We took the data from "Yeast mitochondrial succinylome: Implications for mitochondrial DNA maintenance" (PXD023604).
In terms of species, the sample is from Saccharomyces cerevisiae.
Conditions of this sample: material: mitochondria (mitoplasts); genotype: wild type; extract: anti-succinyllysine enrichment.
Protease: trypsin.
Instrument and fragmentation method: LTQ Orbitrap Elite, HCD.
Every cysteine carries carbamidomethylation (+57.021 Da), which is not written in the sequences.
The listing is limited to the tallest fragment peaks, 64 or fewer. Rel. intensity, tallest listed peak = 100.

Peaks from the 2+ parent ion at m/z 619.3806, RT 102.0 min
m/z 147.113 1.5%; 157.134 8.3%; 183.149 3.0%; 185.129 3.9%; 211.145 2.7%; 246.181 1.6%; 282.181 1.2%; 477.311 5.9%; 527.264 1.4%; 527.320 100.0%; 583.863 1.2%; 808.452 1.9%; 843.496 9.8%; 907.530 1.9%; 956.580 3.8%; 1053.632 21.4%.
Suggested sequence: AIPLGK(succ)NVVVK - good
Modifications: succinylation on K6
Elemental formula: C57H100N14O16
Monoisotopic mass: 1236.7442 Da
Precursor error: +2.0 ppm
Share of listed intensity explained: 93%
Taxon: Saccharomyces cerevisiae
Neutral mass: 1236.747 Da
Order not fixed by the main ion series: G5-V9
Labelled peaks: 147.11 (y1); 157.13 (a2); 183.15 (int IP-28); 185.13 (b2); 211.15 (int IP); 246.18 (y2); 282.18 (b3); 527.32 (y9^2+); 583.86 (y10^2+); 843.50 (y7); 956.58 (y8); 1053.63 (y9)